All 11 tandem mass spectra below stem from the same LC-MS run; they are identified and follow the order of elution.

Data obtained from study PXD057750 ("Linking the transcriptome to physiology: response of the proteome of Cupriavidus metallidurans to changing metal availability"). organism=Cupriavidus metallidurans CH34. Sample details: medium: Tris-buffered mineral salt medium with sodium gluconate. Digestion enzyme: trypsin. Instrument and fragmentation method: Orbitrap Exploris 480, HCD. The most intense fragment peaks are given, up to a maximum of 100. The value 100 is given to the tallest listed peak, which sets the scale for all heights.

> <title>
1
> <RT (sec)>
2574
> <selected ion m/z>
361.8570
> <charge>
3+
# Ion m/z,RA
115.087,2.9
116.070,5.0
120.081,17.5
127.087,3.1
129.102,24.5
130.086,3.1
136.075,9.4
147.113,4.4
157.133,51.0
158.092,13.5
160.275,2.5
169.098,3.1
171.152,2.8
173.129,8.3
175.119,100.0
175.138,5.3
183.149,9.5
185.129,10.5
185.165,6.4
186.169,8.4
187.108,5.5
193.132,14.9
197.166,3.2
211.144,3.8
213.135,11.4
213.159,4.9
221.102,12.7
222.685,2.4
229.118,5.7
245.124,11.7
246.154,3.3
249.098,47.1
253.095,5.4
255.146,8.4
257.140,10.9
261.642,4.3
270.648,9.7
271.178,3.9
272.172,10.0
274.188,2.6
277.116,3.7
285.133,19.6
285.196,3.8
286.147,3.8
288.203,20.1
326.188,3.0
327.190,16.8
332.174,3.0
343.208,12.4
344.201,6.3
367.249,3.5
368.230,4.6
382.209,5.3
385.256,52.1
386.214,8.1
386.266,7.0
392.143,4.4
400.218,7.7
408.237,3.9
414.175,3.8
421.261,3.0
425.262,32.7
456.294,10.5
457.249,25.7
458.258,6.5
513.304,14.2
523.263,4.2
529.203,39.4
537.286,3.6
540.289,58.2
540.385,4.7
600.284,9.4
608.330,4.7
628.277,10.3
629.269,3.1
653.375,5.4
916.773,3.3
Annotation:
* 175.119 = y(1)+
* 385.256 = y(3)+
* 529.203 = b(4)+
* 288.203 = y(2)+
* 285.133 = b(2)+
* 120.081 = imm(F)
* 193.132 = y(3)++
* 158.092 = y(1)-NH3+
* 257.140 = a(2)+
* 456.294 = y(4)+
* 628.277 = b(5)+
* 400.218 = y(7)++
* 368.230 = y(3)-NH3+
* 392.143 = internal FED
* 271.178 = y(2)-NH3+
* 414.175 = b(3)+
Interpretation: HFEDVAPIR (prob. 0.99)
Precursor error: -1.6 ppm
Matched intensity: 37%
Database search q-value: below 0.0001

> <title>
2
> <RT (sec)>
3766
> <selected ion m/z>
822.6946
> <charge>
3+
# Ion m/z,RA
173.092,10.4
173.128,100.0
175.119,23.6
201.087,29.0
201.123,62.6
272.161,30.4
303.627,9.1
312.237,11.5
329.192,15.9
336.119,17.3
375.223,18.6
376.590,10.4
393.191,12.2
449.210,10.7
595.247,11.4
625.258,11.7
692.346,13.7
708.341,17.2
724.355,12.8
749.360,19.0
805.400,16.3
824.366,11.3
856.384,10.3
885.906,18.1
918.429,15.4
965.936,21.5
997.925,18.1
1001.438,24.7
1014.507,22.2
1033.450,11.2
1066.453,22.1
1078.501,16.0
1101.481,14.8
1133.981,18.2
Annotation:
* 173.128 = a(2)+
* 201.123 = b(2)+
* 272.161 = b(3)+
* 201.087 = internal AE
* 1001.438 = y(18)-CH4SO++
* 175.119 = y(1)+
* 1014.507 = y(9)-CH4SO+
* 997.925 = y(17)++
* 708.341 = y(6)+
* 1078.501 = y(9)+
* 329.192 = y(3)-CH4SO+
* 393.191 = y(3)+
* 595.247 = y(5)+
* 1033.450 = y(18)++
* 173.092 = internal AE-CO
Interpretation: SLAEAC[Carbamidomethyl]TGDDRPDC[Carbamidomethyl]PILSDM[Oxidation]AR (prob. 0.90)
Precursor error: -0.1 ppm
Matched intensity: 59%
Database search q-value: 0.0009

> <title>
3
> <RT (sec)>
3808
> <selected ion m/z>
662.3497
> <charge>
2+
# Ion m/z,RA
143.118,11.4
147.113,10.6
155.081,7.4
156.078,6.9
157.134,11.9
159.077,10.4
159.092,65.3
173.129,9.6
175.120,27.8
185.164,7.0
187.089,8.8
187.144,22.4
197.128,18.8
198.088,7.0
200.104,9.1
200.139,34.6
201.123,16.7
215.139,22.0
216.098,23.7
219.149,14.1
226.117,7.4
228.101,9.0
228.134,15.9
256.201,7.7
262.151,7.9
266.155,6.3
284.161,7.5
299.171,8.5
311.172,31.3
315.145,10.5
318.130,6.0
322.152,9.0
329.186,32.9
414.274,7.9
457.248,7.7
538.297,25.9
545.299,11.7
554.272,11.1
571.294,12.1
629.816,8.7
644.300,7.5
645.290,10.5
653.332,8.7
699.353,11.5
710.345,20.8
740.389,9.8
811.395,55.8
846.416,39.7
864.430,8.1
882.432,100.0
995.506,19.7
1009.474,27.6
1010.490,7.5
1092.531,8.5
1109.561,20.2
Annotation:
* 882.432 = y(8)+
* 811.395 = y(7)+
* 200.139 = internal NI-CO
* 329.186 = b(3)+
* 311.172 = b(3)-H2O+
* 175.120 = y(1)+
* 538.297 = y(4)+
* 216.098 = internal TN
* 187.144 = a(2)+
* 215.139 = b(2)+
* 710.345 = y(6)+
* 1109.561 = y(10)+
* 995.506 = y(9)+
* 197.128 = b(2)-H2O+
* 201.123 = internal LS
* 228.134 = internal NI
* 159.077 = internal TG
* 173.129 = internal LS-CO
* 653.332 = y(5)+
* 299.171 = internal NIA
* 1092.531 = y(10)-NH3+
* 864.430 = y(8)-H2O+
* 262.151 = y(2)+
* 198.088 = internal TN-H2O
Interpretation: ITNIATGDYLSR (prob. 0.99)
Precursor error: +1.4 ppm
Matched intensity: 59%
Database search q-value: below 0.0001

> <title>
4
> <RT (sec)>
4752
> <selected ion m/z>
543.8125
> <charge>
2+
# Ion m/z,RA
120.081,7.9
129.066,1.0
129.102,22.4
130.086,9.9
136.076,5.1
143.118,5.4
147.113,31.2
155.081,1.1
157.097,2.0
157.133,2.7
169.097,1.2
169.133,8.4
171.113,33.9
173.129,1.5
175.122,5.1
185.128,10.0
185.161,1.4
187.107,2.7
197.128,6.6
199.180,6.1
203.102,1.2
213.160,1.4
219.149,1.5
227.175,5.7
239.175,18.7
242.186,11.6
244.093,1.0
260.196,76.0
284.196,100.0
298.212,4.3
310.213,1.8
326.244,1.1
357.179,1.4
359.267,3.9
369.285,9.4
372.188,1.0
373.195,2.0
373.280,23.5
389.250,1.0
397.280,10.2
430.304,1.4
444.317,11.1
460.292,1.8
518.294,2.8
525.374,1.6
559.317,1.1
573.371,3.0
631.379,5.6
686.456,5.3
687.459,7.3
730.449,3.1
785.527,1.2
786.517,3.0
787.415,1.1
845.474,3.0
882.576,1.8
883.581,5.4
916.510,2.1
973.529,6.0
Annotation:
* 171.113 = b(2)+
* 973.529 = y(9)+
* 631.379 = y(5)+
* 143.118 = a(2)+
* 175.122 = y(1)+
* 730.449 = y(6)+
* 845.474 = y(7)+
* 518.294 = y(4)+
* 916.510 = y(8)+
* 357.179 = b(4)+
* 389.250 = y(3)+
Interpretation: LGADVIETLR (prob. 0.90)
Precursor error: +2.2 ppm
Matched intensity: 14%
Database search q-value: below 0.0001
Probably co-isolated: TTPVIILTAR, charge 2, m/z 542.84; its peaks: b(2)+ 203.102, y(4)+ 460.292, y(5)+ 573.371, y(6)+ 686.456, y(7)+ 785.527, y(8)+ 882.576

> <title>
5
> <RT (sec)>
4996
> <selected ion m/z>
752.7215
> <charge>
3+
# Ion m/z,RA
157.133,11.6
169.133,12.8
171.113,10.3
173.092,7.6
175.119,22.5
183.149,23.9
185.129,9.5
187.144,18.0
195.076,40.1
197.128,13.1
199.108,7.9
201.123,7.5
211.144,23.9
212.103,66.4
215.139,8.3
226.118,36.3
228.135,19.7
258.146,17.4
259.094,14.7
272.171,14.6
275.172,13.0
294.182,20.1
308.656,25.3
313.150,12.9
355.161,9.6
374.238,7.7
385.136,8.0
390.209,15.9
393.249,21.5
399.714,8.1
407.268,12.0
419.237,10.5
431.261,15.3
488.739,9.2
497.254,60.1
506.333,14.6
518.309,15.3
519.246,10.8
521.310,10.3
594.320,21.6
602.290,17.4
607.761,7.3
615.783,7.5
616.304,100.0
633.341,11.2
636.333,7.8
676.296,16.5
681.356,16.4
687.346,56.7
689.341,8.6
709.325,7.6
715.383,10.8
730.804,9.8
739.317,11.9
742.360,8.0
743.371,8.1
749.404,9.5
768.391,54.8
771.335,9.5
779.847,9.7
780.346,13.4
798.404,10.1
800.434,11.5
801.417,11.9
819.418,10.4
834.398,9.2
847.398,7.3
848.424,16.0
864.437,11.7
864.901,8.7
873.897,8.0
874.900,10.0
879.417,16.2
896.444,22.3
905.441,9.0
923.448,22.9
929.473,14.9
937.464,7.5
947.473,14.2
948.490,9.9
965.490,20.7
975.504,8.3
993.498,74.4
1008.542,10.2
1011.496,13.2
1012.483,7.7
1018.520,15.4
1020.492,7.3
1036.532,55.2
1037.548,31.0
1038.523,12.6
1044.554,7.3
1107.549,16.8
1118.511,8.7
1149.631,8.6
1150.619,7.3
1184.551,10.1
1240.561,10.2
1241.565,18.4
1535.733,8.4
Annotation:
* 993.498 = y(9)+
* 497.254 = y(9)++
* 1036.532 = b(10)+
* 768.391 = y(7)+
* 183.149 = a(2)+
* 211.144 = b(2)+
* 896.444 = y(8)+
* 594.320 = y(5)+
* 393.249 = internal PPVV
* 965.490 = b(9)+
* 294.182 = internal PPV
* 258.146 = y(2)-NH3+
* 1107.549 = y(10)+
* 681.356 = y(6)+
* 879.417 = y(8)-NH3+
* 1018.520 = b(10)-H2O+
* 431.261 = y(4)+
* 506.333 = b(5)+
* 947.473 = b(9)-H2O+
* 275.172 = y(2)+
* 313.150 = internal PQS
* 407.268 = b(4)+
* 864.437 = b(8)+
* 521.310 = internal PPVVQ
* 1008.542 = a(10)+
* 488.739 = y(9)-NH3++
* 1149.631 = b(11)+
* 975.504 = y(9)-H2O+
* 636.333 = internal PPVVQD
* 374.238 = y(3)+
Interpretation: LPPVVQDDTALNPQSSYGVQK (prob. 0.99)
Precursor error: -0.3 ppm
Matched intensity: 38%
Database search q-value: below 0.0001

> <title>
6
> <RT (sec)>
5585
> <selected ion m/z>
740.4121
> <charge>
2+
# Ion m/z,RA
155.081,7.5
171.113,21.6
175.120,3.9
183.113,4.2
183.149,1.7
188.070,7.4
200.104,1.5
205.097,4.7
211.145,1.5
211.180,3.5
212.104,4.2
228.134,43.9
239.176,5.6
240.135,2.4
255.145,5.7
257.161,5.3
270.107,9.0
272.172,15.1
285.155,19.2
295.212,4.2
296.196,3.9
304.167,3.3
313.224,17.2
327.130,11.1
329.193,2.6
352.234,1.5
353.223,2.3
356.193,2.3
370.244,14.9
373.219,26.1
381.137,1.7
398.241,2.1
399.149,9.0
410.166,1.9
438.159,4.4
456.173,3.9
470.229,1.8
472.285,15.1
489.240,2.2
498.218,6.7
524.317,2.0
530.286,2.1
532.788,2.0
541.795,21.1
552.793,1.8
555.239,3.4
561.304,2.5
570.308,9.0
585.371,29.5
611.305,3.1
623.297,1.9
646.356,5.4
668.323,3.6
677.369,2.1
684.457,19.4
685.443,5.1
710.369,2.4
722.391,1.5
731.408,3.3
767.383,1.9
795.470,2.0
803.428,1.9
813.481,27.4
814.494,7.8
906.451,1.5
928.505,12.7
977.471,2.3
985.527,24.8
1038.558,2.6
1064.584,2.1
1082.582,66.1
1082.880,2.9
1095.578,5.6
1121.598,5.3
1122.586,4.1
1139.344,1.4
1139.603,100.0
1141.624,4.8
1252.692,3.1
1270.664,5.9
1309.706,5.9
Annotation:
* 1139.603 = y(11)+
* 1082.582 = y(10)+
* 228.134 = b(3)+
* 585.371 = y(5)+
* 813.481 = y(7)+
* 373.219 = y(3)+
* 985.527 = y(9)+
* 171.113 = b(2)+
* 541.795 = y(10)++
* 272.172 = y(2)+
* 472.285 = y(4)+
* 370.244 = a(5)+
* 928.505 = y(8)+
* 327.130 = internal GPGD
* 270.107 = internal PGD
* 570.308 = y(11)++
* 399.149 = internal PGDE
* 155.081 = internal GP
* 498.218 = internal PGDEV
* 1309.706 = y(13)+
* 255.145 = y(2)-NH3+
* 646.356 = y(13)-H2O++
* 1121.598 = y(11)-H2O+
* 212.104 = internal GPG
* 1122.586 = y(11)-NH3+
* 175.120 = y(1)+
* 731.408 = prec-H2O++
* 1252.692 = y(12)+
* 611.305 = internal PGDEVI
* 561.304 = y(11)-H2O++
* 356.193 = y(3)-NH3+
* 398.241 = b(5)+
* 795.470 = y(7)-H2O+
* 532.788 = y(10)-H2O++
Interpretation: GLGIGPGDEVIVTPR (prob. 0.99)
Precursor error: +0.2 ppm
Matched intensity: 73%
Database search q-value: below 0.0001

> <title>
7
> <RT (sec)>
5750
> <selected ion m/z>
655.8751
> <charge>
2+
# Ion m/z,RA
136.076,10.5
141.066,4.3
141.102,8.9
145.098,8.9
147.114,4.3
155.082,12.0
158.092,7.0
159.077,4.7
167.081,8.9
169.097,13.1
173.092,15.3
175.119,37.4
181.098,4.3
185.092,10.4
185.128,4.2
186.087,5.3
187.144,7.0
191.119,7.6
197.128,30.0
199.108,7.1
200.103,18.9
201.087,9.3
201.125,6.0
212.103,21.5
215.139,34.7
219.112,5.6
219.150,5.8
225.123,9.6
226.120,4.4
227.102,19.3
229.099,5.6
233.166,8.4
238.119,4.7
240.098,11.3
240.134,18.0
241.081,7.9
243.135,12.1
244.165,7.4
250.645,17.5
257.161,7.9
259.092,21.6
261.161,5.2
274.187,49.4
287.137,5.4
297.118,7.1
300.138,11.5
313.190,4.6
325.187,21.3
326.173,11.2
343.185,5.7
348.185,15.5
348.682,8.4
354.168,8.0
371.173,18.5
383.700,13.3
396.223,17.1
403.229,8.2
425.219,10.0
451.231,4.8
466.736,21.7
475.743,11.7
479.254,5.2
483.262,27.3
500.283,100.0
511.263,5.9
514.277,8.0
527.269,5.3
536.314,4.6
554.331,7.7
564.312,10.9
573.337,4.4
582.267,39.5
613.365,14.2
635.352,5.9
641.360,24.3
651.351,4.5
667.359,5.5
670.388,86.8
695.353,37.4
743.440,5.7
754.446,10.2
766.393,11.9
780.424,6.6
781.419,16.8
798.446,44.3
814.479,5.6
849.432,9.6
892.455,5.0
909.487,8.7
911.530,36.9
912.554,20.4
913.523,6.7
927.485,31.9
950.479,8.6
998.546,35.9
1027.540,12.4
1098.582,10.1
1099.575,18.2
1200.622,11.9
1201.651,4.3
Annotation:
* 175.119 = y(1)+
* 911.530 = y(9)+
* 200.103 = b(3)+
* 403.229 = y(3)+
* 158.092 = y(1)-NH3+
* 743.440 = y(7)+
* 814.479 = y(8)+
* 313.190 = b(4)+
* 573.337 = y(5)+
Interpretation: GAALSPAGLVALDR (prob. 0.90)
Precursor error: +0.2 ppm
Matched intensity: 9%
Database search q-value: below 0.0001

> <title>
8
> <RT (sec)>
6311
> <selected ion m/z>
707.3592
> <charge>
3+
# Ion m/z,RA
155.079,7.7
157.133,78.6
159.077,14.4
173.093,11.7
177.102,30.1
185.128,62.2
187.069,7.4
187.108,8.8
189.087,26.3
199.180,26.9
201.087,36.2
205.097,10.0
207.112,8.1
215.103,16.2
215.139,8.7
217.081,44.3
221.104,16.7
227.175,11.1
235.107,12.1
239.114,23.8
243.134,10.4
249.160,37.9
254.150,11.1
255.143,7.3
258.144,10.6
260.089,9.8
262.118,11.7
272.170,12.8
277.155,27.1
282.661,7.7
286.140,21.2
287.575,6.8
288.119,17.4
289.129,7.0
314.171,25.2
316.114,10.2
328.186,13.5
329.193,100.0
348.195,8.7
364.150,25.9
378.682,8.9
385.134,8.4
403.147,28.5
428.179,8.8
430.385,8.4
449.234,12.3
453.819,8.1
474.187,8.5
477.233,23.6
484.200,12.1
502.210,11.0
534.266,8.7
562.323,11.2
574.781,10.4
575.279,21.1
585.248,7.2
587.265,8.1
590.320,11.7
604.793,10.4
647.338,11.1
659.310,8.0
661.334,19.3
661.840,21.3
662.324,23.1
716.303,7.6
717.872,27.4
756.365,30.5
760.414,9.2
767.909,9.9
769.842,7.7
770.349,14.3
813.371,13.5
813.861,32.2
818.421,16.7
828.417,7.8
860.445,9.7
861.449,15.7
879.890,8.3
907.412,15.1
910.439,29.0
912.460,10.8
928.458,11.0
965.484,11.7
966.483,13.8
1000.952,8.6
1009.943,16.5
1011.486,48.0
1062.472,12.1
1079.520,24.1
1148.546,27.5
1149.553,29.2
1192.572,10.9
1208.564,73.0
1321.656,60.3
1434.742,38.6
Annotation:
* 157.133 = a(2)+
* 1208.564 = y(10)+
* 185.128 = b(2)+
* 1321.656 = y(11)+
* 1434.742 = y(12)+
* 403.147 = internal SEAD
* 717.872 = y(12)++
* 1079.520 = y(9)+
* 662.324 = y(6)+
* 661.840 = y(11)++ isotope
* 286.140 = internal ADV
* 661.334 = y(11)++
* 288.119 = internal ASE
* 818.421 = y(7)+
* 966.483 = y(8)+ isotope
* 328.186 = internal DVL
* 965.484 = y(8)+
* 254.150 = b(3)-H2O+
* 258.144 = y(2)-H2O+
* 604.793 = y(10)++
* 316.114 = internal EAD
* 860.445 = y(15)++
* 587.265 = b(6)+
Interpretation: LASEADVLIENFRPGTMEK (prob. 0.99)
Precursor error: -2.9 ppm
Matched intensity: 34%
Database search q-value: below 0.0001

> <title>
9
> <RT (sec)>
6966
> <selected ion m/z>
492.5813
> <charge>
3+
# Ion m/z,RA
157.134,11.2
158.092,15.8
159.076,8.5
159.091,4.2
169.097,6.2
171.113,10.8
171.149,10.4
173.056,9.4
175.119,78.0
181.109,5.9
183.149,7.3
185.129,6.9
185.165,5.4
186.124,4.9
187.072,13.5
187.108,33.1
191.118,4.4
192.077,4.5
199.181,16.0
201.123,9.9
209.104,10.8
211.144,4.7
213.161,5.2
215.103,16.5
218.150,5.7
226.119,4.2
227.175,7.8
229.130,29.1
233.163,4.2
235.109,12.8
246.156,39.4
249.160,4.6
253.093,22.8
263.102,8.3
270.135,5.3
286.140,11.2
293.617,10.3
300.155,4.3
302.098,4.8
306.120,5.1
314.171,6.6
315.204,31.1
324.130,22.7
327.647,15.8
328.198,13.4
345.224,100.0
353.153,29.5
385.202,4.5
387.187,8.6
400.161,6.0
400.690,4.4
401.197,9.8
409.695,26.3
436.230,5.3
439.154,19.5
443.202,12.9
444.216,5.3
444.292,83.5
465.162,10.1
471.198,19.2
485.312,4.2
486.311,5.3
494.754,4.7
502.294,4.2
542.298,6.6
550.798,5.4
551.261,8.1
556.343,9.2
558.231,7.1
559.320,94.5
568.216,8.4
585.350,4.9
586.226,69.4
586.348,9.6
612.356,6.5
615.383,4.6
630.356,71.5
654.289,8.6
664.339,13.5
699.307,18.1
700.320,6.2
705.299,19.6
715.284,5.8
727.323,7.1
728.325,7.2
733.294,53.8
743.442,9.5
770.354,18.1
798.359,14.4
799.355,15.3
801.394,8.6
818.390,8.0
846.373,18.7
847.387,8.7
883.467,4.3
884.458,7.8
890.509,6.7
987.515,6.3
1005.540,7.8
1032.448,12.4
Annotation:
* 345.224 = y(3)+
* 559.320 = y(5)+
* 444.292 = y(4)+
* 175.119 = y(1)+
* 630.356 = y(6)+
* 586.226 = b(5)+
* 733.294 = b(6)+
* 246.156 = y(2)+
* 187.108 = internal DV-CO
* 229.130 = y(2)-NH3+
* 253.093 = internal HD
* 324.130 = internal DAH
* 705.299 = a(6)+
* 439.154 = internal DAHD
* 471.198 = b(4)+
* 846.373 = b(7)+
* 215.103 = internal DV
* 158.092 = y(1)-NH3+
* 187.072 = internal DA
* 328.198 = y(3)-NH3+
* 443.202 = a(4)+
* 235.109 = a(2)+
* 1032.448 = b(9)+
* 157.134 = internal LA-CO
* 286.140 = internal ADV
* 171.113 = internal VA
* 209.104 = internal AH
* 293.617 = b(5)++
* 743.442 = y(7)+
* 159.076 = internal DA-CO
* 568.216 = b(5)-H2O+
* 263.102 = b(2)+
* 1005.540 = y(9)+
* 558.231 = a(5)+
* 185.129 = internal LA
* 890.509 = y(8)+
* 314.171 = internal DVV
* 542.298 = y(5)-NH3+
* 400.161 = internal HDF
* 181.109 = internal AH-CO
* 715.284 = b(6)-H2O+
* 494.754 = y(9)-NH3++
* 300.155 = internal LAD
Interpretation: FDAHDFLADVVAR (prob. 0.99)
Precursor error: +1.1 ppm
Matched intensity: 67%
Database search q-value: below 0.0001

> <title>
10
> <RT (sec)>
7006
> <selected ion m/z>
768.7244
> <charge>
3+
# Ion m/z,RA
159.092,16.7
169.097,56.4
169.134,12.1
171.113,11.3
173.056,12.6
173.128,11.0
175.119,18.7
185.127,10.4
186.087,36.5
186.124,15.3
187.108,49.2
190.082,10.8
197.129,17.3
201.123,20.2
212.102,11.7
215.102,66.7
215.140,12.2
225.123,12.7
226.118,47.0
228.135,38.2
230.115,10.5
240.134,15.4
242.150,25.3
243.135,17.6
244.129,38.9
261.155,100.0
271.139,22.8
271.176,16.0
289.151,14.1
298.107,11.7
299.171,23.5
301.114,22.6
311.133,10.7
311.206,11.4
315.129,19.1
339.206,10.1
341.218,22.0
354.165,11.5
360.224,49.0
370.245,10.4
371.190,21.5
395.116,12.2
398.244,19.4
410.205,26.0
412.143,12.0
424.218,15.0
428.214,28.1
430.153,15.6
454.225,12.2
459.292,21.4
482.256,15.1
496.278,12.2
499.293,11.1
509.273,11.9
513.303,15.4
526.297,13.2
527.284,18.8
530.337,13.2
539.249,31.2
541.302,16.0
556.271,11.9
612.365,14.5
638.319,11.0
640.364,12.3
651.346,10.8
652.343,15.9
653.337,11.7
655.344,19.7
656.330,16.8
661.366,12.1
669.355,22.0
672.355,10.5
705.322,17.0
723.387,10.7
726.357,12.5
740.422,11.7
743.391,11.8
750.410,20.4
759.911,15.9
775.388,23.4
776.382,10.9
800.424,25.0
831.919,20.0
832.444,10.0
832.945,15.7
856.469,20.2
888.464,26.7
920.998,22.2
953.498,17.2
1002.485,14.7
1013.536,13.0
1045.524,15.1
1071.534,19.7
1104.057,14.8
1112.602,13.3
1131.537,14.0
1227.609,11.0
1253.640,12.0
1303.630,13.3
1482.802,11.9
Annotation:
* 261.155 = y(2)+
* 215.102 = b(2)+
* 187.108 = a(2)+
* 360.224 = y(3)+
* 244.129 = a(3)+
* 428.214 = internal GQEL
* 888.464 = y(15)++
* 775.388 = y(13)++
* 301.114 = internal DGQ
* 371.190 = internal QEL
* 459.292 = y(4)+
* 856.469 = y(15)-CH4SO++
* 831.919 = y(14)++
* 315.129 = internal GQE
* 652.343 = y(11)++
* 430.153 = internal DGQE
* 513.303 = y(5)-NH3+
* 1045.524 = y(18)++
* 530.337 = y(5)+
* 1013.536 = y(18)-CH4SO++
* 661.366 = y(6)+
* 743.391 = y(13)-CH4SO++
Interpretation: VDGQELLVM[Oxidation]REEDIMAVVNK (prob. 0.95)
Precursor error: +0.5 ppm
Matched intensity: 33%
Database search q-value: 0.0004

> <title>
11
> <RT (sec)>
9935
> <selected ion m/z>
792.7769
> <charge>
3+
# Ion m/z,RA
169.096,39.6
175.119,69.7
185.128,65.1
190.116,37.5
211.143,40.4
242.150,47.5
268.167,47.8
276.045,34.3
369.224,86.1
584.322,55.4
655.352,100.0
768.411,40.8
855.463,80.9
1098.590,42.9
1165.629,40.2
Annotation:
* 655.352 = y(6)+
* 369.224 = y(3)+
* 855.463 = y(8)+
* 175.119 = y(1)+
* 185.128 = b(2)+
* 268.167 = b(3)-H2O+
* 1098.590 = y(11)+
Interpretation: LATPEIGVAIEALATASLASQPPR (prob. 0.90)
Precursor error: +1.2 ppm
Matched intensity: 59%
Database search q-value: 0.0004